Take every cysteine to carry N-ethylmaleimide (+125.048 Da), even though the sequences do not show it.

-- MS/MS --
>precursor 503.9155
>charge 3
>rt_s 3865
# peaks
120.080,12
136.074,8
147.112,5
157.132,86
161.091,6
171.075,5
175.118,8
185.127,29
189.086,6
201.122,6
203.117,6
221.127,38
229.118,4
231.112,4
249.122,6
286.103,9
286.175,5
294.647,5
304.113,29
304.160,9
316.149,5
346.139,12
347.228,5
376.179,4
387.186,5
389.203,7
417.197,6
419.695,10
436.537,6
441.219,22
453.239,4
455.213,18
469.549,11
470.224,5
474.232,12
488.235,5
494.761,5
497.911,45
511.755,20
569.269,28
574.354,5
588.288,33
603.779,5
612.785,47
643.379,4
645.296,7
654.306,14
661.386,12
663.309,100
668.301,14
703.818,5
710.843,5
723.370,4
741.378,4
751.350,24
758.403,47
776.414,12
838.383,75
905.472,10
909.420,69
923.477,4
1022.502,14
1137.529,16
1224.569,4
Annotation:
  175.12 y1
  304.16 y2
  441.22 y3
  588.29 y4
  294.65 y4 2+
  751.35 y5
  376.18 y5 2+
  838.38 y6
  419.70 y6 2+
  909.42 y7
  455.21 y7 2+
  1022.50 y8
  511.76 y8 2+
  1137.53 y9
  569.27 y9 2+
  1224.57 y10
  612.79 y10 2+
  663.31 y11 2+
  185.13 b2
  286.18 b3
  488.24 b5
  603.78 y10-H2O 2+
  654.31 y11-H2O 2+
  710.84 y12-H2O 2+
  470.22 b5-H2O
  741.38 b8-H2O
  157.13 a2
  497.91 parent-H2O 3+
  161.09 int(TS-CO)
  171.08 int(TS-H2O)
  189.09 int(TS)
  201.12 int(DL-CO)
  229.12 int(DL)
  286.10 int(TSD-H2O)
  304.11 int(TSD)
  316.15 int(SDL)
  387.19 int(SDLA)
  417.20 int(LTSD)
  120.08 immonium F
  136.07 immonium Y
Best candidate: ALTSDLASYFHER, probability 0.99
Mass error: -0.9 ppm
Matched intensity: 77%
Neutral mass: 1508.725 Da
Order not fixed by the main ion series: A1-L2

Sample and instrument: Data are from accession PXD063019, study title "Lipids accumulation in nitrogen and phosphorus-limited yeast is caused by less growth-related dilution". Species in the dataset: Yarrowia lipolytica and Rhodotorula toruloides. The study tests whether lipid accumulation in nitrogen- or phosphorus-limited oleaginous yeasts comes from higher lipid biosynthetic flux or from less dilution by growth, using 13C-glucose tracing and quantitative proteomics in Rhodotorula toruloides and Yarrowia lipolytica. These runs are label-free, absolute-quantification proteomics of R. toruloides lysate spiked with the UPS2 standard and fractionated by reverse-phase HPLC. Recorded for this sample: strain: IFO0880; material: cells; method: label-free data-dependent acquisition, Orbitrap Fusion Lumos. The proteins had been digested by trypsin. The peptide ions were fragmented by HCD.